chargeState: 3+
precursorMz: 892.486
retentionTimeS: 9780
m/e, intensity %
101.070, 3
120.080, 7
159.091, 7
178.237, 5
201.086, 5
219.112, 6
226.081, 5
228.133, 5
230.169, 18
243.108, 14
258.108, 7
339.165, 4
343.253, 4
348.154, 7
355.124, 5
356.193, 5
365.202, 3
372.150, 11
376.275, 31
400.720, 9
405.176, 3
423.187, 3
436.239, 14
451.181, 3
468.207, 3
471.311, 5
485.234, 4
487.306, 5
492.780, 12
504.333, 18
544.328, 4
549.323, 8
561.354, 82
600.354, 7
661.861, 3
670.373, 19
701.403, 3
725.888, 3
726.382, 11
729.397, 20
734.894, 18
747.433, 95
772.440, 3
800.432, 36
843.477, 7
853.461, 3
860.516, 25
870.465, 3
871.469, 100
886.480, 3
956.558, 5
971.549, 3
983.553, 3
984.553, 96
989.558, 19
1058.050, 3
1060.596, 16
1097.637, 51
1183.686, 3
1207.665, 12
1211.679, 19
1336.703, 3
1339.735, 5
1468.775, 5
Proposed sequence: (tmt)-LQEEAALLNQEFAEIWGQK(tmt)
Confidence in the match: almost certain, 99%
Modifications: a TMT 6/10/11-plex tag on the N-terminus and a TMT 6/10/11-plex tag on K19; Chemical formula: C116[13C]8H193N27[15N]2O36; Intensity explained: 85%; Protein: Angiotensin-converting enzyme (ACE, A0ABI7Z7Y4); Observed mass: 2674.436 Da; Order taken from the database: none
Labelled peaks: 101.070 (immonium Q) | 120.080 (immonium F) | 159.091 (immonium W) | 201.086 (int(EA)) | 219.112 (int(FA)) | 228.133 (int(LN)) | 230.169 (intact tag) | 243.108 (int(NQ)) | 258.108 (int(QE)) | 343.253 (b1) | 348.154 (int(EFA)) | 356.193 (int(LNQ)) | 372.150 (int(NQE)) | 376.275 (y1) | 405.176 (int(QEF)) | 471.311 (b2) | 485.234 (int(LNQE)) | 487.306 (y2-NH3) | 504.333 (y2) | 544.328 (y3-NH3) | 561.354 (y3) | 600.354 (b3) | 701.403 (a4) | 729.397 (b4) | 747.433 (y4) | 772.440 (a5) | 800.432 (b5) | 843.477 (a6) | 853.461 (b6-H2O) | 860.516 (y5) | 871.469 (b6) | 886.480 (precursor-H2O+++) | 956.558 (a7) | 971.549 (y6-H2O) | 984.553 (b7) | 989.558 (y6) | 1060.596 (y7) | 1097.637 (b8) | 1183.686 (a9) | 1207.665 (y8) | 1211.679 (b9) | 1336.703 (y9) | 1339.735 (b10) | 1468.775 (b11)

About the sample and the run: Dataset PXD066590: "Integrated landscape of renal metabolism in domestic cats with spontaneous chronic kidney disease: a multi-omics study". Taxon: Felis catus. Sample conditions: material: kidney cortex. Proteins were proteolysed with trypsin. Instrument used: Orbitrap Fusion Lumos.